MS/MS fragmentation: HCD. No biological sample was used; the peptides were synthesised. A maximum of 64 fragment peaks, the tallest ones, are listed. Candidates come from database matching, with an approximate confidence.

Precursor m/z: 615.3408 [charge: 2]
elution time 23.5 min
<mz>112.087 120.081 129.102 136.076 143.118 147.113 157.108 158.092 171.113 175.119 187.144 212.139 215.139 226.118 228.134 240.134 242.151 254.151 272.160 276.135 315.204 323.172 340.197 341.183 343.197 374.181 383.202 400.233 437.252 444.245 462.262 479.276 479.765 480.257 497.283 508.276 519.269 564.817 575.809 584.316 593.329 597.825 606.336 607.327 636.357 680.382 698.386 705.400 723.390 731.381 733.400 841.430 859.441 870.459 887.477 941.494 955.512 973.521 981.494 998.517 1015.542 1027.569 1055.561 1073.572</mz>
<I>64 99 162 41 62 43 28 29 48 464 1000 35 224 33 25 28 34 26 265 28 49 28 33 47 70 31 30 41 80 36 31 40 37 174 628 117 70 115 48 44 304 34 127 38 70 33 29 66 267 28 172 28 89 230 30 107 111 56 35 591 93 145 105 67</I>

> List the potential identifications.
TLGAFSRPPQR [99%]

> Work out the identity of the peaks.
imm R-NH3 at 112.087; imm F at 120.081; int. LG-CO at 143.118; y1-H2O+ at 157.108; y1-NH3+ at 158.092; int. LG at 171.113; y1+ at 175.119; a2+ at 187.144; b2+ at 215.139; int. PQ at 226.118; int. LGA at 242.151; b3-H2O+ at 254.151; b3+ at 272.160; int. GAF at 276.135; a4+ at 315.204; int. PPQ at 323.172; b4+ at 343.197; y3-NH3+ at 383.202; y3+ at 400.233; y7++ at 444.245; y4-H2O+ at 479.276; y8++ at 479.765; y4-NH3+ at 480.257; y4+ at 497.283; y9++ at 508.276; y10++ at 564.817; p-H2O++ at 606.336; y5-NH3+ at 636.357; a7+ at 705.400; y6-NH3+ at 723.390; b7+ at 733.400; y7-NH3+ at 870.459; y7+ at 887.477; y8-NH3+ at 941.494; y9-NH3+ at 998.517; y9+ at 1015.542; a10+ at 1027.569; b10+ at 1055.561

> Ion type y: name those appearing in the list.
y1, y3, y4, y7, y8, y9 and y10.

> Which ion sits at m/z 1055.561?
For m/z 1055.561, the assignment is b10+: the first 10 residues (TLGAFSRPPQ), charge 1+.

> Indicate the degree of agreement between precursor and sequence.
Compared with the calculated m/z (615.3411), the error amounts to -0.5 ppm.